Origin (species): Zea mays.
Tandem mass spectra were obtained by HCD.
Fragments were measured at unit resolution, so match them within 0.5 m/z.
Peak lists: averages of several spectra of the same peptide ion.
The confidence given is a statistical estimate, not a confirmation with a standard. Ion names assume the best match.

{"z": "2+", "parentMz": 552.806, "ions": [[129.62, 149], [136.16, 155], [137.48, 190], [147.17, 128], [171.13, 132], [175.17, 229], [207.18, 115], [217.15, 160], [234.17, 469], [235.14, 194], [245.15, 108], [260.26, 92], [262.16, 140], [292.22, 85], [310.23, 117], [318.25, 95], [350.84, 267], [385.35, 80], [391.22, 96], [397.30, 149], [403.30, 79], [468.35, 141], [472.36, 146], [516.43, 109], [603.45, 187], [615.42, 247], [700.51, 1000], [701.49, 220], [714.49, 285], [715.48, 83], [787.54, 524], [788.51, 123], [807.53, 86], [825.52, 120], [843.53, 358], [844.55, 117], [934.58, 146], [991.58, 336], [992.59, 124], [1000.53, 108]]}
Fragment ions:
b2	171.13
y1	175.17
b3	318.25
y6²⁺	350.84
y3	403.30
y4	516.43
y5	603.45
y6	700.51
y6 M+1	701.49
y7	787.54
y7 M+1	788.51
y8	934.58
y9	991.58
y9 M+1	992.59
Top hit: LGFSPSIVER
Posterior probability: 99%
Modifications: none | Calculated mass: 1103.5975 Da | Intensity explained: 46% | Order not shown by the fragments: V8-E9